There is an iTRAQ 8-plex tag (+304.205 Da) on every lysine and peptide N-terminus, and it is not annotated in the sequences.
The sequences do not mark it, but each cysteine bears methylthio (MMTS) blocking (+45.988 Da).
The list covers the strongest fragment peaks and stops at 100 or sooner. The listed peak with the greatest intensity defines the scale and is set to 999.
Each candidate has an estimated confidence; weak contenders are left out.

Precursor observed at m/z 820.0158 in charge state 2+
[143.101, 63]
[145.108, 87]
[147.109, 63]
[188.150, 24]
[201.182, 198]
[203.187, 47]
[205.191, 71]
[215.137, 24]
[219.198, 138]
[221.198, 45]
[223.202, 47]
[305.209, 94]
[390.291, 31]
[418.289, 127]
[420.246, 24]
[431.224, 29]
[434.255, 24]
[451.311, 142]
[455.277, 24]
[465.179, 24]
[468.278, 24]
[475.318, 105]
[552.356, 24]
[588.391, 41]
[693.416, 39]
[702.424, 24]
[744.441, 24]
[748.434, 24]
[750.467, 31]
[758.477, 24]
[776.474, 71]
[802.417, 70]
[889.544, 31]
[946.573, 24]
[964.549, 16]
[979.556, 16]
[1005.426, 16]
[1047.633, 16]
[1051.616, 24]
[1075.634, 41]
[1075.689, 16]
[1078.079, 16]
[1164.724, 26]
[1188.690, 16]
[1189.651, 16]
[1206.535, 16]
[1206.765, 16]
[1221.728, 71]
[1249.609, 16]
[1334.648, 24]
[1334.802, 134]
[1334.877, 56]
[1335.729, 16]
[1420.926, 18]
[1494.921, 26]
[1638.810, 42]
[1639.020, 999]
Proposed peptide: LGLSTLGELK - 99%
Modified residues: only the fixed ones
Theoretical neutral mass: 1638.0177 Da
Share of listed intensity explained: 25%
Cleavages seen: 8 of 9
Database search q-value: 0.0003
From protein: Tumor protein D54 (TPD52L2, O43399)
Protein positions: 81-90
Organism: Homo sapiens
Observed mass: 1638.017 Da
Stretches of unproven order: S4-T5
Labelled peaks: 451.311 is y1 | 418.289 is b1 | 475.318 is b2 | 305.209 is intact tag | 1221.728 is y9 | 776.474 is b5 | 1075.634 is b8 | 588.391 is b3 | 390.291 is a1 | 750.467 is y4 | 889.544 is b6 | 1164.724 is y8 | 758.477 is b5-H2O | 946.573 is b7 | 1051.616 is y7 | 1188.690 is b9

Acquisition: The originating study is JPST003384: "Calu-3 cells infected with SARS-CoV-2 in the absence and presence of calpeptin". The sample originates from Homo sapiens. The sample: strain: Calu-3; material: cells. Digestion of the proteins employed trypsin. Acquisition instrument: TripleTOF 5600.